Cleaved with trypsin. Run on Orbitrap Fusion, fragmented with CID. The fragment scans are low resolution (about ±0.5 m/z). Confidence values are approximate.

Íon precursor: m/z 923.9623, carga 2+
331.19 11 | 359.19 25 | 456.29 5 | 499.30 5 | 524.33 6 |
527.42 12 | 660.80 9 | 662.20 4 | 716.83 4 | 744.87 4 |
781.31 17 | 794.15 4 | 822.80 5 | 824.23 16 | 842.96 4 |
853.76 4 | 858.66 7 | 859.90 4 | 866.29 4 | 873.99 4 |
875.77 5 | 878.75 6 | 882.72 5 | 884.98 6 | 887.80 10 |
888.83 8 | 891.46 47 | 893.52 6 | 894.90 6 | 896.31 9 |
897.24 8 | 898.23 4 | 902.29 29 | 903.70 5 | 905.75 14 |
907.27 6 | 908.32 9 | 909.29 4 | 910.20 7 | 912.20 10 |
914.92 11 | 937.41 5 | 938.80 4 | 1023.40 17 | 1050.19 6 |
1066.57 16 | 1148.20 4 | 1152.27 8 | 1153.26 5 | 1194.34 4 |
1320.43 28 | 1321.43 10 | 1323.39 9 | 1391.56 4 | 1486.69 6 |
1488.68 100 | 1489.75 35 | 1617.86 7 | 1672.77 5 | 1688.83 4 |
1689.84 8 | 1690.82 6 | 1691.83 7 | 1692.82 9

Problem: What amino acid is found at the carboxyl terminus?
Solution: R, arginine.

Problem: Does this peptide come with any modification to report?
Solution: Yes - a TMT 6/10/11-plex tag on the N-terminus.

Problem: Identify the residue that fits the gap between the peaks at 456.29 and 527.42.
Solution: Observed difference: 71.13. Matching residue: alanine (A). Residue mass: 71.04.

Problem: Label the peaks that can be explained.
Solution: 331.19 (a1), 359.19 (b1), 456.29 (b2), 499.30 (a3), 524.33 (y3), 527.42 (b3), 660.80 (y10++), 744.87 (y12++), 781.31 (y5), 824.23 (b6), 910.20 (y6), 914.92 (precursor-H2O++), 937.41 (b7), 1023.40 (y7), 1066.57 (b8), 1320.43 (y10), 1321.43 (y10 isotope), 1323.39 (b10), 1391.56 (y11), 1486.69 (b11), 1488.68 (y12), 1489.75 (y12 isotope), 1672.77 (b12)

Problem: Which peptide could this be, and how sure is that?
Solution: (tmt)-EPAPAEIEQEYWR
Assignment confidence: 99%

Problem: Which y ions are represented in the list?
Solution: y3, y5, y6, y7, y10, y11 and y12.